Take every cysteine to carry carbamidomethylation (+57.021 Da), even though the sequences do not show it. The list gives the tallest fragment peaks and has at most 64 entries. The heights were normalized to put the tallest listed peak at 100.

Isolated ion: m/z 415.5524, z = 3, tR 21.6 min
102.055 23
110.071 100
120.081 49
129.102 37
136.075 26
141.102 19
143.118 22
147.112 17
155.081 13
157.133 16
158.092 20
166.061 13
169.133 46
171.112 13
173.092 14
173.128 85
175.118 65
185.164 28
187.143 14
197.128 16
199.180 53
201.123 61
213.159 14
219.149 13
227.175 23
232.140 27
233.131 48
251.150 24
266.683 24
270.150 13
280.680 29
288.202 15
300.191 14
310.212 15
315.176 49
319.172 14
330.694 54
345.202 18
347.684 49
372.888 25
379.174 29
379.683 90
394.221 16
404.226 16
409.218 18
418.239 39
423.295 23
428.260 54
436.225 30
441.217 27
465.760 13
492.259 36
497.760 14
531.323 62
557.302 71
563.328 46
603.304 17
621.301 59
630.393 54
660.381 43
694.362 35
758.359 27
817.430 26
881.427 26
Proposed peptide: M[+15.9949]LIIHEIM[+15.9949]GR [90%]
Error: -5.1 ppm; Backbone bonds with an ion: 7 of 9; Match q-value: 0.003; Order not fixed by the main ion series: M1-I3
Annotated peaks:
102.055 23 imm(E)
110.071 100 imm(H)
120.081 49 ?
129.102 37 ?
136.075 26 ?
141.102 19 ?
143.118 22 ?
147.112 17 ?
155.081 13 ?
157.133 16 ?
158.092 20 y_1-NH3
166.061 13 ?
169.133 46 ?
171.112 13 ?
173.092 14 ?
173.128 85 ?
175.118 65 y_1
185.164 28 ?
187.143 14 ?
197.128 16 b_2-CH4SO
199.180 53 ?
201.123 61 ?
213.159 14 ?
219.149 13 ?
227.175 23 ?
232.140 27 y_2
233.131 48 a_2
251.150 24 ?
266.683 24 ?
270.150 13 ?
280.680 29 ?
288.202 15 ?
300.191 14 ?
310.212 15 b_3-CH4SO
315.176 49 y_3-CH4SO
319.172 14 ?
330.694 54 ?
345.202 18 ?
347.684 49 y_6-CH4SO^2
372.888 25 ?
379.174 29 y_3
379.683 90 y_6^2
394.221 16 p-CH4SO^3
404.226 16 y_7-CH4SO^2
409.218 18 ?
418.239 39 ?
423.295 23 b_4-CH4SO
428.260 54 y_4-CH4SO
436.225 30 y_7^2
441.217 27 ?
465.760 13 ?
492.259 36 y_4
497.760 14 ?
531.323 62 ?
557.302 71 y_5-CH4SO
563.328 46 ?
603.304 17 ?
621.301 59 y_5
630.393 54 ?
660.381 43 ?
694.362 35 y_6-CH4SO
758.359 27 y_6
817.430 26 ?
881.427 26 ?

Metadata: The proteins had been digested by trypsin.